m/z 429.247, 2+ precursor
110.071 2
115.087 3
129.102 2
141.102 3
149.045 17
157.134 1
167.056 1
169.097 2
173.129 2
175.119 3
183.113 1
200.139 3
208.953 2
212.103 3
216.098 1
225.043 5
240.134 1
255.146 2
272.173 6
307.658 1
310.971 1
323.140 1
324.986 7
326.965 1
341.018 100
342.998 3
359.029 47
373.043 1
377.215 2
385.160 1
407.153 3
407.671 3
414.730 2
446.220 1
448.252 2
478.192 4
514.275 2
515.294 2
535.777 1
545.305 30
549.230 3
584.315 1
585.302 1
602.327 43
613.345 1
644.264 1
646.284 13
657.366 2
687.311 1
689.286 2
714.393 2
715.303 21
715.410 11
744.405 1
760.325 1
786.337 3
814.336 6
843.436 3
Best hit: AAIGPTTAR [near certain]
Matched intensity: 24%
Cleavages seen: 5 of 8
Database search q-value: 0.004
Species: Homo sapiens
Neutral mass: 856.479 Da
Order not shown by the fragments: T6-A8
Fragment ions: a2 at 115.087, y1 at 175.119, y4 at 448.252, y5 at 545.305, y6-H2O at 584.315, y6-NH3 at 585.302, y6 at 602.327, y7 at 715.410
Probably co-isolated: NISQETVHTTR (3+, m/z 429.22): y3 at 377.215, y4 at 514.275, y5 at 613.345, y6 at 714.393, y7 at 843.436

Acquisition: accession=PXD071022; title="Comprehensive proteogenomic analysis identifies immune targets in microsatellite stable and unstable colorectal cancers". Sample species: Homo sapiens. Conditions of this sample: material: primary tumor tissue (colon); clinical group: colorectal adenocarcinoma; extract: HLA class I peptides (W6/32 immunoprecipitation). Was there a digestion step? No, the peptides were measured without protease treatment. The peptides were measured on Orbitrap Ascend.